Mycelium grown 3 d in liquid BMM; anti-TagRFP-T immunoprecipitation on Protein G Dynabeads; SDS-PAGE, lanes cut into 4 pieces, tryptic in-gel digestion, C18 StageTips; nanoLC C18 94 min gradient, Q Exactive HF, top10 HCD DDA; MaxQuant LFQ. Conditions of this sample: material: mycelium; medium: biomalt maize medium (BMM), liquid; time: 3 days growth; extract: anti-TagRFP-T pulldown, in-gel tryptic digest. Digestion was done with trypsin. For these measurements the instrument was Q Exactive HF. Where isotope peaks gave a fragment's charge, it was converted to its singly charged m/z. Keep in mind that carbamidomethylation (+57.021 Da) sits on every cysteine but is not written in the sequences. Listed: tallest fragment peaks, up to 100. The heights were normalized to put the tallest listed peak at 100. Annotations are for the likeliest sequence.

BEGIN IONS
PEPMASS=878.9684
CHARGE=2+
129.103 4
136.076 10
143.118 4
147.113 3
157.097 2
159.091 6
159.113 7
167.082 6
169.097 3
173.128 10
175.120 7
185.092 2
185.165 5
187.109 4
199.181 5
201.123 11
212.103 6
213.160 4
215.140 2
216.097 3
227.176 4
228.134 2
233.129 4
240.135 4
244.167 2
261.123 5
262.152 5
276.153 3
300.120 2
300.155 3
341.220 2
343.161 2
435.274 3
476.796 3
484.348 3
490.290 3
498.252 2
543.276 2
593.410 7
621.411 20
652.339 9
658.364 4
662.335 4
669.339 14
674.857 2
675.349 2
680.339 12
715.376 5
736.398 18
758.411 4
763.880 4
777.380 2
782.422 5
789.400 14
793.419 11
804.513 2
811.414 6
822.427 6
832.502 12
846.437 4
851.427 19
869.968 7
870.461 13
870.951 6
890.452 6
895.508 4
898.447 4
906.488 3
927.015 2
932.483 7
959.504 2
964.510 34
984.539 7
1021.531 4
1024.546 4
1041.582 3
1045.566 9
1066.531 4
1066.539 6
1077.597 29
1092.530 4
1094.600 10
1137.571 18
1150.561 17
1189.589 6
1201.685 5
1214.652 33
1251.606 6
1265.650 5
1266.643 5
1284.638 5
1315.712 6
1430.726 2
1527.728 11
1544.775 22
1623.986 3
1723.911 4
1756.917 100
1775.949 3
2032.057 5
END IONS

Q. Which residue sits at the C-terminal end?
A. Arginine, written R.

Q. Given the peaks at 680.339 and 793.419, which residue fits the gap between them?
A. The match is leucine or isoleucine (L/I): gap 113.080, residue mass 113.084.

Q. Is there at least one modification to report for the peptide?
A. No, there is none to report.

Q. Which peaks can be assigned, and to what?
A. 175.120 (y1 +R); 435.274 (y3 +IF); 736.398 (y6 +ATE); 851.427 (y7 +D); 964.510 (y8 +L); 1077.597 (y9 +L); 1214.652 (y10 +H); 1315.712 (y11 +T); 658.364 (y11++); 715.376 (y12++ +N); 1544.775 (y13 +D); 822.427 (y14++ +V); 213.160 (b2 +IV); 543.276 (b5 +DNT); 680.339 (b6 +H); 793.419 (b7 +L); 1021.531 (b9 +LD); 1527.728 (y13-NH3); 763.880 (y13-H2O++); 662.335 (b6-H2O); 185.165 (a2); 652.339 (a6); 869.968 (precursor-H2O++); 870.461 (precursor-NH3++); 1756.917 (precursor); 300.155 (int LDA)

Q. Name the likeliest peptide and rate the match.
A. IVDNTHLLDATEIFR
Assignment confidence: 0.99
Alternatives: none

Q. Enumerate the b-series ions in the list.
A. b2, b5, b6, b7 and b9.

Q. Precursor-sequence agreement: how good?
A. The calculated m/z is 878.9651, so the error is +3.8 ppm.

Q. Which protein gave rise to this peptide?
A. ER-derived vesicles protein ERV14 (SMACR_05866, A0A8S8ZGT3), residues 87 to 101.

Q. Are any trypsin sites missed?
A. Missed cleavages: none.